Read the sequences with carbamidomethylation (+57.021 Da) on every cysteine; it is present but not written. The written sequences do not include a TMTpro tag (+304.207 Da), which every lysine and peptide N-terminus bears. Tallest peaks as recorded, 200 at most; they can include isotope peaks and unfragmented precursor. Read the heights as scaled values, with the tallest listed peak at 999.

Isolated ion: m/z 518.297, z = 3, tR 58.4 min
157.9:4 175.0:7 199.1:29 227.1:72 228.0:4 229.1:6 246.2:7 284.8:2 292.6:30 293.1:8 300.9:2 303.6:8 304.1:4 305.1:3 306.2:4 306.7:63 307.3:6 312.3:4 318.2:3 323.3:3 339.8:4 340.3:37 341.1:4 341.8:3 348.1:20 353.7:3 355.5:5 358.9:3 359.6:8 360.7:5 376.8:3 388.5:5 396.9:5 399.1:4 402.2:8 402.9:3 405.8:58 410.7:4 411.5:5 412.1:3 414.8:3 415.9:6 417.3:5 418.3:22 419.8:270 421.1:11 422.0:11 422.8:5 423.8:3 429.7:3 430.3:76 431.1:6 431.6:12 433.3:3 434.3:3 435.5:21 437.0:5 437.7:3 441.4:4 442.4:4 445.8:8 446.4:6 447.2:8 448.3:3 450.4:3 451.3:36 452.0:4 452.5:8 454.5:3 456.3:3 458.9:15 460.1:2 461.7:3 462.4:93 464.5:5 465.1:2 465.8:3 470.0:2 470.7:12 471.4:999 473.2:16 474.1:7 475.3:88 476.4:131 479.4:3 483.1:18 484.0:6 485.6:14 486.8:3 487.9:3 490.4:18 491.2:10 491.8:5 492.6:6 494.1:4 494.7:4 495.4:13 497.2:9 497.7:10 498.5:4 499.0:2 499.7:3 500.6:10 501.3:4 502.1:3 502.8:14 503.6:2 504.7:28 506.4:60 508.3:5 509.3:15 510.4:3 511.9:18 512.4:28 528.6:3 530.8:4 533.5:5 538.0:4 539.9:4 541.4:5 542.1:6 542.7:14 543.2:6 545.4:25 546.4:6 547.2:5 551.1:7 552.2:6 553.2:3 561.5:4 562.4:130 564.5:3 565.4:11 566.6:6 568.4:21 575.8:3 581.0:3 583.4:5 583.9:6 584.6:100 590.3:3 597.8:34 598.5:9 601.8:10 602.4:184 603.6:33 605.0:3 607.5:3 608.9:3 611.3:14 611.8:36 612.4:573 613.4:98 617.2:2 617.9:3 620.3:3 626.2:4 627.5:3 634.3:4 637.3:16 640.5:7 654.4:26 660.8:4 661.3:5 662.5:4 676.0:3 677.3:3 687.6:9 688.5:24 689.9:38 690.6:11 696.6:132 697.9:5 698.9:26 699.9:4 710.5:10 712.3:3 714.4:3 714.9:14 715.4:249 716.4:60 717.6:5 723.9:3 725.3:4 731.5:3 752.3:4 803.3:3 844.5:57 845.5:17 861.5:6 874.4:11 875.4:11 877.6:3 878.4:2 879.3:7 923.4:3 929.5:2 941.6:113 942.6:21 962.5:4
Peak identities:
  418.3 b1
  419.8 b5++
  430.3 y4
  462.4 y9-H2O++
  471.4 y9++
  475.3 b2
  476.4 b6++
  545.4 y5
  546.4 y5 13C
  562.4 b8++
  568.4 y11++
  597.8 b9++
  602.4 y6
  603.6 y6 13C
  612.4 b3
  613.4 b3 13C
  654.4 b10++
  689.9 b11++
  715.4 y7
  716.4 y7 13C
  844.5 y8
  845.5 y8 13C
  941.6 y9
  942.6 y9 13C
Candidates, best first: {"LGHPEIGDAIAR": "99%"}
PTMs: only the fixed ones
Backbone bonds with an ion: 11 of 11
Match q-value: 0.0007
Observed mass: 1551.869 Da
Termini: one end was not made by the enzyme
Order not shown by the fragments: none

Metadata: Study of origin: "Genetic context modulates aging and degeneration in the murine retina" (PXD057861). Species of origin: Mus musculus. Sample details: material: retina; mixed conditions: nine mouse strains at 4, 12 and 18 months, both sexes, plus pooled carrier channel. Proteins were cut into peptides with trypsin. Acquisition details: instrument Orbitrap Eclipse, fragmentation CID. Fragments were measured at unit resolution, so match them within 0.5 m/z.